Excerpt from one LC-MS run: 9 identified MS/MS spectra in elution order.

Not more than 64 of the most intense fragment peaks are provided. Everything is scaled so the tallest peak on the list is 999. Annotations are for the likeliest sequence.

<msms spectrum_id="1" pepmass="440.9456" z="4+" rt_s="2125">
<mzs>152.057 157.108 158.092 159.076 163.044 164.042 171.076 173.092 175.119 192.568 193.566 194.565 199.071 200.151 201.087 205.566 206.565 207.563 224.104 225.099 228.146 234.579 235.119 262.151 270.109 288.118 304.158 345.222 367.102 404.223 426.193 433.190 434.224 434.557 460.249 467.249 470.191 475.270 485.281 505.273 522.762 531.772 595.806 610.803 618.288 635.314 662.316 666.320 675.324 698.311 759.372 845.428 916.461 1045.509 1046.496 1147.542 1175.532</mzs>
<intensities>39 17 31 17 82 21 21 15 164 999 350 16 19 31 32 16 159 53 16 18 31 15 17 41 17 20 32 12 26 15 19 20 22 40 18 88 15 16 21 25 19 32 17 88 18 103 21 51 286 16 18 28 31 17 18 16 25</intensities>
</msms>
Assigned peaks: 175.12 y1, 262.15 y2, 433.19 y7^2+, 662.32 b5, 759.37 b6, 157.11 y1-18, 158.09 y1-17
Proposed peptide: MRITC(cam)PHC(cam)GDRDSR (fairly high, 90%)
Modified residues: carbamidomethylation on C5 and carbamidomethylation on C8 | Formula: C67H113N27O23S3 | Matched intensity: 9% | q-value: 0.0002 | Measured neutral mass: 1759.753 Da | Residues whose order the peaks leave open: M1-C5, C8-D12

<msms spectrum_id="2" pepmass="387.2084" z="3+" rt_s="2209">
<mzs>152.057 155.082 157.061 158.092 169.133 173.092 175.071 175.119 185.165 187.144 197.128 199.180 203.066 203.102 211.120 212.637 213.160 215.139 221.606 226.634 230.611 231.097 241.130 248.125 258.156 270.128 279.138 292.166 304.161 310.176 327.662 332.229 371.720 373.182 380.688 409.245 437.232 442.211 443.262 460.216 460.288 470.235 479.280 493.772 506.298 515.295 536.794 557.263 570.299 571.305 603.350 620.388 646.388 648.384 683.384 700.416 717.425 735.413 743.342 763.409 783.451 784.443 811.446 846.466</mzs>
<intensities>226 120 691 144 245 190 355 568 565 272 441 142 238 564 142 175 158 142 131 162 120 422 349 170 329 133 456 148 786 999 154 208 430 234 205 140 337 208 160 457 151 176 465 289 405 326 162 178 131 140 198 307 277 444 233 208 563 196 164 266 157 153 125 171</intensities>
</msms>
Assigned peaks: 310.18 y2, 409.25 y3, 506.30 y4, 603.35 y5, 479.28 y8^2+, 536.79 y9^2+, 203.07 b2, 460.22 b4, 230.61 b4^2+, 557.26 b5, 279.14 b5^2+, 327.66 b6^2+, 292.17 y2-18, 221.61 b4-18^2+, 175.07 a2, 373.18 internal-DTR, 470.24 internal-DTRP
Proposed peptide: SDTRPPPVYK (high, 99%)
Modified residues: none | Formula: C52H82N14O16 | Matched intensity: 28% | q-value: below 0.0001 | Measured neutral mass: 1158.603 Da | Residues whose order the peaks leave open: T3-R4, Y9-K10
Another precursor seems to contribute: VLTEASVQGKK, charge 3, m/z 387.23; its peaks: 213.16 b2, 332.23 y3, 460.29 y4, 646.39 y6, 717.43 y7, 846.47 y8

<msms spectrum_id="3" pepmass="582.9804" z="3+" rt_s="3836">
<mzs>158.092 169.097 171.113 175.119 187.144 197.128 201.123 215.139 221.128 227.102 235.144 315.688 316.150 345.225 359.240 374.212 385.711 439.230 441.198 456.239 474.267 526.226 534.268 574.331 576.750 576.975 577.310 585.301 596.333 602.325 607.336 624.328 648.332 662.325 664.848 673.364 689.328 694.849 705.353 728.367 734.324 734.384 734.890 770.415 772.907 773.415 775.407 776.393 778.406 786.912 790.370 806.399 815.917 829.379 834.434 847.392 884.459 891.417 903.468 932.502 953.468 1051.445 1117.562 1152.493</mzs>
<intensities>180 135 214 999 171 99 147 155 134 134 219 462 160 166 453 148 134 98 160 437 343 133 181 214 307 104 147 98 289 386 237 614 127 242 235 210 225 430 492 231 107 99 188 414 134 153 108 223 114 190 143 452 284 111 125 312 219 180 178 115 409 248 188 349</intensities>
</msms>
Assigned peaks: 175.12 y1, 359.24 y3, 474.27 y4, 315.69 y5^2+, 607.34 y11^2+, 664.85 y12^2+, 534.27 b4, 662.33 b5, 775.41 b6, 903.47 b8, 1117.56 b10, 694.85 b12^2+, 786.91 b14^2+, 158.09 y1-17, 728.37 y6-17, 884.46 y8-17, 734.38 y13-17^2+, 815.92 y14-17^2+, 235.14 a2, 576.98 precursor-18^3+, 577.31 precursor-18^3+ isotope
Proposed peptide: VYRDQLAGVDRDLAR (high, 99%)
Modified residues: none | Formula: C74H123N25O24 | Matched intensity: 38% | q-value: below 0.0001 | Measured neutral mass: 1745.919 Da | Residues whose order the peaks leave open: V1-R3, A7-G8, V9-D10, L13-A14
Another precursor seems to contribute: RPAMPAPPPKAPEVDPAQEAVR, charge 4, m/z 581.81; its peaks: 345.23 y3, 456.24 b4, 602.33 y5, 624.33 b6, 673.36 y6, 770.42 y7

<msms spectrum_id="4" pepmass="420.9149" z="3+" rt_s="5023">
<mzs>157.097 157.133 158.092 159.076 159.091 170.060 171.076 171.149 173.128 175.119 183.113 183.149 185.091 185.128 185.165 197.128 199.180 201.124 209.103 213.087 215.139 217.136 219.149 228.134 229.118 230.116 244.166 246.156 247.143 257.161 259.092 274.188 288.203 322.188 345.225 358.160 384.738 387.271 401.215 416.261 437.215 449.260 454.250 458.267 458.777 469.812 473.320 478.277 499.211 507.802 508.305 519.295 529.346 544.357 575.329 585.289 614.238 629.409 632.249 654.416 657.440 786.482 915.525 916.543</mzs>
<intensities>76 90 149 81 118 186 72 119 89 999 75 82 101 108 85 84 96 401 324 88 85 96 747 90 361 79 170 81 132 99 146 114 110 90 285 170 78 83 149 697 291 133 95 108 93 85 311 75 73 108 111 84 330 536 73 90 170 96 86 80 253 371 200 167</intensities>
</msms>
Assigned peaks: 175.12 y1, 473.32 y4, 544.36 y5, 657.44 y6, 786.48 y7, 915.53 y8, 458.27 y8^2+, 507.80 y9^2+, 247.14 b2, 158.09 y1-17, 384.74 y7-18^2+, 449.26 y8-18^2+, 219.15 a2, 358.16 internal-VEE, 508.31 y9^2+ isotope
Proposed peptide: FVVEEIAGLKR (high, 99%)
Modified residues: none | Formula: C58H97N15O16 | Matched intensity: 39% | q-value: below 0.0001 | Measured neutral mass: 1259.723 Da | Residues whose order the peaks leave open: F1-V2, G8-K10

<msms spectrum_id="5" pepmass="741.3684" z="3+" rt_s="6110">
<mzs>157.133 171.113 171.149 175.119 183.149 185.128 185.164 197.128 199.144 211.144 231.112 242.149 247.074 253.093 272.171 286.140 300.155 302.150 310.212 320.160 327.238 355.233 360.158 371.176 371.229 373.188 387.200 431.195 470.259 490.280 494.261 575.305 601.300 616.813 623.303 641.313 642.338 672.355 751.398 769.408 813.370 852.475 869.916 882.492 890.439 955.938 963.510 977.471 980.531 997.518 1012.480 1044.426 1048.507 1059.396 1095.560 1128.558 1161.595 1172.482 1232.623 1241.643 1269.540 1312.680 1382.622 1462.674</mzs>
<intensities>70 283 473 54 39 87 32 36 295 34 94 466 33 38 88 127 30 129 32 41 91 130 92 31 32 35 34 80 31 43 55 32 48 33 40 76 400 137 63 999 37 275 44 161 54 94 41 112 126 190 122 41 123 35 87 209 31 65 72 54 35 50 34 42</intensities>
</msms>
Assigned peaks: 175.12 y1, 272.17 y2, 642.34 y5, 852.48 y7, 980.53 y8, 1095.56 y9, 1232.62 y10, 616.81 y10^2+, 1462.67 y12, 813.37 y13^2+, 869.92 y14^2+, 955.94 y16^2+, 1012.48 y17^2+, 199.14 b2, 963.51 y8-17, 171.15 a2, 286.14 internal-LGD, 371.18 internal-PLC(cam)
Proposed peptide: VVLGDLYDDHDQPLPLC(cam)PR (high, 99%)
Modified residues: carbamidomethylation on C17 | Formula: C98H152N26O31S | Matched intensity: 34% | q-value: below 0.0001 | Measured neutral mass: 2221.083 Da | Residues whose order the peaks leave open: G4-D5, P13-L14, P15-C17
Another precursor seems to contribute: AVALMDLPPGLEEK, charge 2, m/z 741.90; its peaks: 171.11 b2, 242.15 b3, 355.23 b4, 575.31 y5, 601.30 b6, 672.36 y6, 769.41 y7, 882.49 y8, 997.52 y9, 1128.56 y10, 1241.64 y11, 1312.68 y12

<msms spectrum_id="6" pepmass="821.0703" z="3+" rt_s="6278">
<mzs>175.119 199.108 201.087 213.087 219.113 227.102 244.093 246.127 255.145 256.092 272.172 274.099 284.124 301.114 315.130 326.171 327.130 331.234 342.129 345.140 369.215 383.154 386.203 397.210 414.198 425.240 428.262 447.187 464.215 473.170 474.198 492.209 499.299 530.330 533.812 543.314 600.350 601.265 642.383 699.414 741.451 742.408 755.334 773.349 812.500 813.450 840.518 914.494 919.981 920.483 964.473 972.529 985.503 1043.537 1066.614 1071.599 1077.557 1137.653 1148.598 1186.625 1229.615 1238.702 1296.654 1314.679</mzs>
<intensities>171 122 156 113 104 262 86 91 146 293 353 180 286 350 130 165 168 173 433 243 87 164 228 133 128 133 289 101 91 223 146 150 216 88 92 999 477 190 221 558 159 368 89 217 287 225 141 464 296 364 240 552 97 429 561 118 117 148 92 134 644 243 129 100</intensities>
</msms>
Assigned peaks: 331.23 y3, 543.31 y5, 642.38 y6, 741.45 y7, 840.52 y8, 1066.61 y10, 533.81 y10^2+, 1137.65 y11, 1238.70 y12, 919.98 y17^2+, 985.50 y18^2+, 345.14 b4, 492.21 b5, 256.09 b3-18, 327.13 b4-18, 474.20 b5-18, 464.22 a5, 284.12 internal-PDA, 326.17 internal-PEV, 342.13 internal-PED, 397.21 internal-APEV, 425.24 internal-PEVV, 473.17 internal-MPED, 601.27 internal-PEDMK, 920.48 y17^2+ isotope
Proposed peptide: GSEAFMPEDMKTAPEVVVPDALK (high, 99%)
Modified residues: none | Formula: C108H173N25O36S2 | Matched intensity: 41% | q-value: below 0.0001 | Measured neutral mass: 2460.189 Da | Residues whose order the peaks leave open: G1-A4, P7-K11, P14-E15, P19-D20, A21-K23
Another precursor seems to contribute: LKGTQSYADIAGADVC(cam)IVTAGVPR, charge 3, m/z 821.43; its peaks: 175.12 y1, 272.17 y2, 428.26 y4, 499.30 y5, 600.35 y6, 699.41 y7, 812.50 y8, 964.47 b9, 972.53 y9, 1071.60 y10, 1077.56 b10, 1148.60 b11, 1186.63 y11, 1314.68 y13

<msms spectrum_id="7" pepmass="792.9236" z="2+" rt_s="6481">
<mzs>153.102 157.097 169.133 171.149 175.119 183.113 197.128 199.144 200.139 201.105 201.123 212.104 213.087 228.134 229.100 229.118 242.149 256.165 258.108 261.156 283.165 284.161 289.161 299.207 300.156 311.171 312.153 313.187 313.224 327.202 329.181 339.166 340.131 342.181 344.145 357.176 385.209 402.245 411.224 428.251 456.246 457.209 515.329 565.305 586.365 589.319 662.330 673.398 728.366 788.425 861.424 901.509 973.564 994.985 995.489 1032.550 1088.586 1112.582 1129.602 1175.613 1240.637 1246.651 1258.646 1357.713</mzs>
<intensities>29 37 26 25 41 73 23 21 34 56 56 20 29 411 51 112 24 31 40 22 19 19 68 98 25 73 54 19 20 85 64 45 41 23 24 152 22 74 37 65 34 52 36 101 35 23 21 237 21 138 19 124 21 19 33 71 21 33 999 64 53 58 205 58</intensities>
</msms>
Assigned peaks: 175.12 y1, 289.16 y3, 402.25 y4, 515.33 y5, 586.37 y6, 673.40 y7, 788.43 y8, 901.51 y9, 1032.55 y10, 1129.60 y11, 565.31 y11^2+, 1258.65 y12, 1357.71 y13, 228.13 b3, 327.20 b4, 456.25 b5, 1112.58 y11-17, 1240.64 y12-18, 200.14 a3, 299.21 a4, 428.25 a5, 157.10 internal-GV, 171.15 internal-VV-28, 199.14 internal-VV, 201.11 internal-PM-28, 201.12 internal-VE-28, 229.10 internal-PM, 229.12 internal-VE, 256.17 internal-GVV, 385.21 internal-GVVE, 457.21 internal-VEPM
Proposed peptide: AGVVEPMLDSAILGGR (high, 99%)
Modified residues: none | Formula: C68H117N19O22S | Matched intensity: 74% | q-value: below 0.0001 | Measured neutral mass: 1583.833 Da | Residues whose order the peaks leave open: A1-V3

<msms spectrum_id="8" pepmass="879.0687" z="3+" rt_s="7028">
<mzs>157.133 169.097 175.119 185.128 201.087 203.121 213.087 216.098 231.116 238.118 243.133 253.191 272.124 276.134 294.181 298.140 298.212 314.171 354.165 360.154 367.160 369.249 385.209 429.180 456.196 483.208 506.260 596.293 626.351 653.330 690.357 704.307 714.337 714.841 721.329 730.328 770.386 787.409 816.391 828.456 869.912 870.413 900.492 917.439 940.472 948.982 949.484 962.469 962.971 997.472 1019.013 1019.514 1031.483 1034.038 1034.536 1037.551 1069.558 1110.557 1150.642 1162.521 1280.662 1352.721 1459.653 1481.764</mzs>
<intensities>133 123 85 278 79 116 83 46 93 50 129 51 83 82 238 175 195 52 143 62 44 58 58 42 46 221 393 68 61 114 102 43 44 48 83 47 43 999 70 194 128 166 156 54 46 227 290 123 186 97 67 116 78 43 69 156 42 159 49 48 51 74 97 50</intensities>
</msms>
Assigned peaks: 294.18 y2, 506.26 y4, 653.33 y5, 816.39 y6, 917.44 y7, 1031.48 y8, 1162.52 y9, 1459.65 y12, 730.33 y12^2+, 231.12 b2, 721.33 b6, 704.31 b6-17, 203.12 a2
Proposed peptide: MVFQNTPGTEAPAEMNTYFPDFK (fairly high, 90%)
Modified residues: none | Formula: C119H171N27O37S2 | Matched intensity: 19% | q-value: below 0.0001 | Measured neutral mass: 2634.184 Da | Residues whose order the peaks leave open: M1-V2, F3-T6, P7-A11, P12-E14, P20-D21, F22-K23
Another precursor seems to contribute: ALLAEAGLPNGFETTLHLPPPSYAR, charge 3, m/z 879.13; its peaks: 175.12 y1, 185.13 b2, 298.21 b3, 369.25 b4, 626.35 b7, 690.36 y6, 787.41 y7, 900.49 y8, 1037.55 y9, 1150.64 y10, 1352.72 y12, 1481.76 y13

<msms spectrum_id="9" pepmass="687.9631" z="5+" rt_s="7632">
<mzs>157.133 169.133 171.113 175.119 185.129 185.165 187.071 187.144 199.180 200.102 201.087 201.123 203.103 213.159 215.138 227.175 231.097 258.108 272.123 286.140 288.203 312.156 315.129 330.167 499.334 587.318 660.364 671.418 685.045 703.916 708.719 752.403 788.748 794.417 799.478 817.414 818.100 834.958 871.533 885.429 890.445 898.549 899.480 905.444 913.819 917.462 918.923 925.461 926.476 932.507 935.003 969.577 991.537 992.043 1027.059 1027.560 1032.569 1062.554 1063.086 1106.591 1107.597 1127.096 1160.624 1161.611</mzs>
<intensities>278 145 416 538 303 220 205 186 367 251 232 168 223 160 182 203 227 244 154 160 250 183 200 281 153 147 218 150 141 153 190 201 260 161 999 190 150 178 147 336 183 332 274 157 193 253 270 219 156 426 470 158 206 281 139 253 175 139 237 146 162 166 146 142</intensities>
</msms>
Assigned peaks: 175.12 y1, 499.33 y4, 871.53 y8, 703.92 y12^2+, 834.96 y14^2+, 899.48 y15^2+, 935.00 y16^2+, 991.54 y17^2+, 1027.06 y18^2+, 685.05 y18^3+, 708.72 y19^3+, 1127.10 y20^2+, 794.42 y21^3+, 818.10 y22^3+, 171.11 b2, 885.43 b9, 926.48 y16-17^2+, 752.40 b8-18, 258.11 internal-AEG, 272.12 internal-EAA, 286.14 internal-ADV, 315.13 internal-QAD, 992.04 y17^2+ isotope, 1027.56 y18^2+ isotope
Proposed peptide: VAEGTLQADVAQEAALAEFDRIHEALSTPVKR (fairly high, 90%)
Modified residues: none | Formula: C149H243N43O50 | Matched intensity: 37% | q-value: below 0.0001 | Measured neutral mass: 3434.779 Da | Residues whose order the peaks leave open: V1-A2, E3-D9, F19-D20, R21-E24, A25-T28, P29-K31

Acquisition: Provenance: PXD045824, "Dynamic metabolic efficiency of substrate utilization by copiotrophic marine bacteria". Organisms in this study: Alteromonas macleodii and Ruegeria pomeroyi DSS-3. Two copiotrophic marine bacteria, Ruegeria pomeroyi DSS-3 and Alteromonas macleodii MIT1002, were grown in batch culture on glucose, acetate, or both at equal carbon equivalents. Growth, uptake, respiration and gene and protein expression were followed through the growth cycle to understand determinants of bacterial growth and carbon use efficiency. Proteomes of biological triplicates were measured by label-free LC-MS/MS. Sample conditions: strain: DSS-3; material: cells; medium: glucose + acetate. Enzymatic digestion was performed using trypsin. Spectra were acquired on Orbitrap Fusion.